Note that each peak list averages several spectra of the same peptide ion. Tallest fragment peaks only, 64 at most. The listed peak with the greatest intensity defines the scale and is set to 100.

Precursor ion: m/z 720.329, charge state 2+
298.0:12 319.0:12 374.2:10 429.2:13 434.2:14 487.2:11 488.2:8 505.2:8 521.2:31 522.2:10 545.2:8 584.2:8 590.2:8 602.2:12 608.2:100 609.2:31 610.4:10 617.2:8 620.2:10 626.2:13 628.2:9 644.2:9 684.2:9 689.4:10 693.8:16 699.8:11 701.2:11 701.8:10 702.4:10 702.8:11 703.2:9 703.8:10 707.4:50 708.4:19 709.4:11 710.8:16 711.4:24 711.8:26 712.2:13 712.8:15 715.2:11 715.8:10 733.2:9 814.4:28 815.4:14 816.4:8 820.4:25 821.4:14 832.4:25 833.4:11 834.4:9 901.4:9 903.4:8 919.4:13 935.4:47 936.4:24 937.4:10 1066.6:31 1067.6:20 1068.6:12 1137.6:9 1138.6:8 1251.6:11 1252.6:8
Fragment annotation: 434.2 y4, 521.2 y5 +S, 608.2 y6 +S, 707.4 y7 +V, 820.4 y8 +L, 935.4 y9 +D, 1066.6 y10 +M, 1137.6 y11 +A, 1251.6 y13 +GG, 374.2 b5, 505.2 b6 +M, 620.2 b7 +D, 733.2 b8 +L, 832.4 b9 +V, 919.4 b10 +S, 487.2 b6-H2O, 602.2 b7-H2O, 715.2 b8-H2O, 814.4 b9-H2O, 901.4 b10-H2O, 711.4 precursor-H2O++, 522.2 y5 isotope, 609.2 y6 isotope, 708.4 y7 isotope, 815.4 b9-H2O isotope, 821.4 y8 isotope, 833.4 b9 isotope, 936.4 y9 isotope, 1067.6 y10 isotope, 1138.6 y11 isotope, 1252.6 y13 isotope
ID: GMGGAMDLVSSDATK (99%)
Modifications: none
Elemental formula: C57H98N16O23S2
Theoretical neutral mass: 1438.6432 Da
Explained intensity: 64%
Stretches of unproven order: G1-M2, D12-K15

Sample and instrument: Sample species: Danio rerio. Ions fragmented via CID. Fragment tolerance: 0.5 m/z.